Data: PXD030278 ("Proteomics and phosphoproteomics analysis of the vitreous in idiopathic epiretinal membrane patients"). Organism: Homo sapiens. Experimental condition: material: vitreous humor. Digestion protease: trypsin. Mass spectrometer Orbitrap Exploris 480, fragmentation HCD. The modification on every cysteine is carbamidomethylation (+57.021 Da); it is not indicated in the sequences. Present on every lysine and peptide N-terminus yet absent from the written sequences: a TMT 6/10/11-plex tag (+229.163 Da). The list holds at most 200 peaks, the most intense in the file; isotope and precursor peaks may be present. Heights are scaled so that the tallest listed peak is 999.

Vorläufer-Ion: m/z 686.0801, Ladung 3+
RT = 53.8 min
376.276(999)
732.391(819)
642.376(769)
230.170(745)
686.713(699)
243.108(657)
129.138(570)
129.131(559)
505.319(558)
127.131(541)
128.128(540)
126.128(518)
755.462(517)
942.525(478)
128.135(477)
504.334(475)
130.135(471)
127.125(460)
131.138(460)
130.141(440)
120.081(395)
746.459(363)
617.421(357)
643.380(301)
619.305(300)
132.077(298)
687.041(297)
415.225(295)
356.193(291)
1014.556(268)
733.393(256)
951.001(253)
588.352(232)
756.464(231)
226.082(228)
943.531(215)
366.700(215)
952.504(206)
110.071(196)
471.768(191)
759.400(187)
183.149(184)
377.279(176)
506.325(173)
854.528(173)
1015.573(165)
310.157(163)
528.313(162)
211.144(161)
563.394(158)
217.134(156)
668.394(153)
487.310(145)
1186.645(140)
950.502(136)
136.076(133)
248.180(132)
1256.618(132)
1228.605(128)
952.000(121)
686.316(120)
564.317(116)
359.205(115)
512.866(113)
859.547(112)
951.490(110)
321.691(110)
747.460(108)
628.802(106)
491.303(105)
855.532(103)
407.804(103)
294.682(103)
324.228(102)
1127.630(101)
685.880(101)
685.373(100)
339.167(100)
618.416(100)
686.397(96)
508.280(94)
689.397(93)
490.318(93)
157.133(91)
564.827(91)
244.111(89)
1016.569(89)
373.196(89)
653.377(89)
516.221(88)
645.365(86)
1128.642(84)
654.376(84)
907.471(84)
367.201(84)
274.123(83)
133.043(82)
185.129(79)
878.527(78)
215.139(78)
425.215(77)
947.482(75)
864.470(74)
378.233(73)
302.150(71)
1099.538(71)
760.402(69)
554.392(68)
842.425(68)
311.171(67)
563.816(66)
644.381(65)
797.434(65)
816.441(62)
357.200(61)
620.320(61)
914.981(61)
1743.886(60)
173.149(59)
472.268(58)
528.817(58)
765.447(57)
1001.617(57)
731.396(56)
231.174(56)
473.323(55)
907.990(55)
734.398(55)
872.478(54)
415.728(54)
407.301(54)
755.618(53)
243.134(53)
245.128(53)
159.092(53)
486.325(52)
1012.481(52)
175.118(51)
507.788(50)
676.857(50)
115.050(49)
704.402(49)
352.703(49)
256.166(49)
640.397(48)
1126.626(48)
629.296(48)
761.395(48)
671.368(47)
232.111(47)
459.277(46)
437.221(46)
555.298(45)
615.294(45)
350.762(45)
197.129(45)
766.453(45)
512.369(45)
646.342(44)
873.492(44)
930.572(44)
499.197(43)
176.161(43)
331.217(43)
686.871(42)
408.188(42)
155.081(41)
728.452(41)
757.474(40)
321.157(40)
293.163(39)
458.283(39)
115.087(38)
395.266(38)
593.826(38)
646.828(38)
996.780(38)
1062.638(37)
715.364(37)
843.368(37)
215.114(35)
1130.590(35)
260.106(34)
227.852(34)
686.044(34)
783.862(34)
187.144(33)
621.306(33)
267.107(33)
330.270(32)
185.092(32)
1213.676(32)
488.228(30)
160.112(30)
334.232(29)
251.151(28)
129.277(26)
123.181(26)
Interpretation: M(ox)NQLPLLAAIEIQK
How sure: high, 99%
Modified residues: oxidation on M1
Calculated mass: 2055.2168 Da
Mass error: +0.8 ppm
Intensity explained: 41%
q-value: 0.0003
From protein: Biotinidase (BTD, P43251)
Taxon: Homo sapiens
Peak identities:
* 126.128 = reporter ion
* 127.125 = reporter ion
* 127.131 = reporter ion
* 128.128 = reporter ion
* 128.135 = reporter ion
* 129.131 = reporter ion
* 129.138 = reporter ion
* 130.135 = reporter ion
* 130.141 = reporter ion
* 131.138 = reporter ion
* 230.170 = whole tag
* 231.174 = whole tag isotope
* 256.166 = int LAA
* 324.228 = int LPL
* 356.193 = int NQL
* 357.200 = int NQL isotope
* 376.276 = y1
* 377.279 = y1 isotope
* 395.266 = int PLLA
* 486.325 = y2-H2O
* 487.310 = y2-NH3
* 504.334 = y2
* 617.421 = y3
* 619.305 = b3
* 668.394 = b4-CH4SO
* 715.364 = b4-NH3
* 728.452 = y4-H2O
* 732.391 = b4
* 733.393 = b4 isotope
* 734.398 = b4 2nd isotope
* 746.459 = y4
* 747.460 = y4 isotope
* 765.447 = b5-CH4SO
* 766.453 = b5-CH4SO isotope
* 859.547 = y5
* 878.527 = b6-CH4SO
* 930.572 = y6
* 942.525 = b6
* 943.531 = b6 isotope
* 1001.617 = y7